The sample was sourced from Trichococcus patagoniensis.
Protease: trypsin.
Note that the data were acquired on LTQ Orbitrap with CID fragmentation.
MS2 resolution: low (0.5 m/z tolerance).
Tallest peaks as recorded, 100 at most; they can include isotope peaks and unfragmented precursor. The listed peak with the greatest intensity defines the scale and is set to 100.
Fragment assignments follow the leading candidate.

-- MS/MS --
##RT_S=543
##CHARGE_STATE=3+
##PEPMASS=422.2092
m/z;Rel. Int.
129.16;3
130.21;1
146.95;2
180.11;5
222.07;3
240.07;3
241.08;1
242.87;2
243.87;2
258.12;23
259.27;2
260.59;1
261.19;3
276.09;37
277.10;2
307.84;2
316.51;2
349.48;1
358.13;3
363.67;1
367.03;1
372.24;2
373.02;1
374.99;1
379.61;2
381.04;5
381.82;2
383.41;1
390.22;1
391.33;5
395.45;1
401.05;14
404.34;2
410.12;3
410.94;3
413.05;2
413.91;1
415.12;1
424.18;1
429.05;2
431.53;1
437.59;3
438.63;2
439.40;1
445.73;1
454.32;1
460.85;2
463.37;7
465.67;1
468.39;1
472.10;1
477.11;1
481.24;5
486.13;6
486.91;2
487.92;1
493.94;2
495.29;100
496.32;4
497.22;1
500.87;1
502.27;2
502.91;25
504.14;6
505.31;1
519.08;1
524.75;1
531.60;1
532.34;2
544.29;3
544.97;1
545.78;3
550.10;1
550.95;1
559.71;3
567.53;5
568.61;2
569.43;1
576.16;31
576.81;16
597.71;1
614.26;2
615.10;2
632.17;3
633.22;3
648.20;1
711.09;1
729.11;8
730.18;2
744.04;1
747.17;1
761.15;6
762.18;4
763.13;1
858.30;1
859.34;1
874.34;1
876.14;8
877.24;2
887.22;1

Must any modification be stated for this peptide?
Yes - oxidation on M2.

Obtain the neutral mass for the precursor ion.
First m/z − 1.00728, then × 3: 1263.606 Da.

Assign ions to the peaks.
* 276.09 = y2 +EK
* 633.22 = y5 +EID
* 502.91 = y8²⁺ +NKE
* 576.16 = y9²⁺ +M[Oxidation]
* 261.19 = b2 +IM[Oxidation]
* 632.17 = b5 +NKE
* 316.51 = b5²⁺
* 761.15 = b6 +E
* 381.04 = b6²⁺
* 495.29 = b8²⁺ +ID
* 559.71 = b9²⁺ +E
* 258.12 = y2-H2O

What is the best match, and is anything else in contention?
IM[Oxidation]NKEEIDEK, 99%

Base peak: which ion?
It is b8²⁺ at m/z 495.29: the first 8 residues (IMNKEEID), charge 2+.

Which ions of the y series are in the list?
y2, y5, y8 and y9.